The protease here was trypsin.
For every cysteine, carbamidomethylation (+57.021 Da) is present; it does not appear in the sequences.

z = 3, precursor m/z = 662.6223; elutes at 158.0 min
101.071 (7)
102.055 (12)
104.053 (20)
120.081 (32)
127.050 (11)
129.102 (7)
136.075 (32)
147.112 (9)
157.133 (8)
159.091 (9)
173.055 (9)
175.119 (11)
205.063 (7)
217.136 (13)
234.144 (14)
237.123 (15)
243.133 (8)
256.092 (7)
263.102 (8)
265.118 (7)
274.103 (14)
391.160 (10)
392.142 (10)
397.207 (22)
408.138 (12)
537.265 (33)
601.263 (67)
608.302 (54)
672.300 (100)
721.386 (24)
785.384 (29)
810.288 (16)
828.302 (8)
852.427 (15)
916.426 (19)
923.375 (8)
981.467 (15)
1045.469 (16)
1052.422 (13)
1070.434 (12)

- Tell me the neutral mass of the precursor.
  Using (m/z − 1.00728) × 3, the mass is 1984.845 Da.

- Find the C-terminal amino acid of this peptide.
  K (lysine).

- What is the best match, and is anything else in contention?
  GDTYEDFIEMISGMYSK [99%]

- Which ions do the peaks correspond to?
  - y1, 147.112
- y2, 234.144
- y3, 397.207
- y6, 672.300
- y7, 785.384
- y8, 916.426
- y9, 1045.469
- b2, 173.055
- b3, 274.103
- b7, 828.302
- b9, 1070.434
- y1-H2O, 129.102
- b3-H2O, 256.092
- b7-H2O, 810.288
- b8-H2O, 923.375
- b9-H2O, 1052.422
- internal TY-CO, 237.123
- internal IE, 243.133
- internal DF, 263.102
- internal TY, 265.118
- internal EDF, 392.142
- internal YED, 408.138
- immonium E, 102.055
- immonium M, 104.053
- immonium F, 120.081
- immonium Y, 136.075

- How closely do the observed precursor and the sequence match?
  The computed m/z is 662.6218; the error is therefore +0.8 ppm.